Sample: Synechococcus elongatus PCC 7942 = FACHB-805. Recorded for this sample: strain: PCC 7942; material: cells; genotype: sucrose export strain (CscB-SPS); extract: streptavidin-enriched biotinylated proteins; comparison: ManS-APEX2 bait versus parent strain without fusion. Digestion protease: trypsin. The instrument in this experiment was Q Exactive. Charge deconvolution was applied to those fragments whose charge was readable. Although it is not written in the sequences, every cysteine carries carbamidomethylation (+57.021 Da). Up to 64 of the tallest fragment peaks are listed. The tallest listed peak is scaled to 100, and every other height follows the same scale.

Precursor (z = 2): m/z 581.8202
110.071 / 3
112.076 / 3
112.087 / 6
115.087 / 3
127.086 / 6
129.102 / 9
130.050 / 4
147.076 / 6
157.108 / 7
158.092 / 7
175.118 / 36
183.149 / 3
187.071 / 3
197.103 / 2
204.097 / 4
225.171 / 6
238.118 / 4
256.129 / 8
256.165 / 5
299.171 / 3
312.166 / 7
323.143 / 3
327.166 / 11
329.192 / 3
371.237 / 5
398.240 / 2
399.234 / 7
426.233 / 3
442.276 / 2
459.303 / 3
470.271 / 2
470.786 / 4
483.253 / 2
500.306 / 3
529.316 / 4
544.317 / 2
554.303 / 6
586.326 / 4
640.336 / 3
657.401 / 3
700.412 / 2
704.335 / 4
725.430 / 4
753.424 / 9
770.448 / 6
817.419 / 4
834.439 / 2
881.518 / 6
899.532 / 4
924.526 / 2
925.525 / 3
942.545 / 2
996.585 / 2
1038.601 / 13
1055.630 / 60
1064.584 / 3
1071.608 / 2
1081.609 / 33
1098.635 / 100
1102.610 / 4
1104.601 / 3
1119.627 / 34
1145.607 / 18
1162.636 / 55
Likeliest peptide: RLEAM[+15.9949]SIK[+43.0058]R
Confidence: weak
Not ruled out: none
Precursor neutral mass: 1161.626 Da
Peak identities:
112.087	imm R-NH3
157.108	y1-H2O
158.092	y1-NH3
175.118	y1
329.192	y2-NH3
371.237	a3
399.234	b3
442.276	y3-NH3
459.303	y3
470.271	b4
640.336	b6-CH4SO
700.412	y6-CH4SO
704.335	b6
753.424	b7-CH4SO
817.419	b7
924.526	b8-CH4SO
925.525	b8-CH4SO M+1
1162.636	parent